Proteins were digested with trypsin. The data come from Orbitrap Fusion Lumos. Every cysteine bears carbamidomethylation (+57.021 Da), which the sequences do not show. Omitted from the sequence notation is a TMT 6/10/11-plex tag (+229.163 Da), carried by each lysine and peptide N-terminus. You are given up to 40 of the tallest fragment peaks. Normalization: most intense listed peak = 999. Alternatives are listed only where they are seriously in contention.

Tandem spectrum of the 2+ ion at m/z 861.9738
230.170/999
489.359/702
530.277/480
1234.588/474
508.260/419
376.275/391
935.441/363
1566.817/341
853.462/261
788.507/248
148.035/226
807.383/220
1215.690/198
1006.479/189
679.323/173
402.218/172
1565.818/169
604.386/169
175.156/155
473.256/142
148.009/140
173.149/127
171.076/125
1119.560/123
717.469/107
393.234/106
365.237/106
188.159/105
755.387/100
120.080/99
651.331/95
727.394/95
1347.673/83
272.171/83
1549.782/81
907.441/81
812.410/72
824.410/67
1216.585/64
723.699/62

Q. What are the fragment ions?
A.
y1: 376.28
y2: 489.36
y3: 604.39
y4: 717.47
y5: 788.51
y9: 1215.69
b1: 393.23
b2: 508.26
b4: 679.32
b5: 807.38
b6: 935.44
b7: 1006.48
b8: 1119.56
b9: 1234.59
b10: 1347.67
b9-H2O: 1216.59
a1: 365.24
a4: 651.33
a6: 907.44
p-NH3^2: 853.46
whole tag: 230.17

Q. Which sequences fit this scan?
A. YDGNQQALDLK
Probability correct: 99%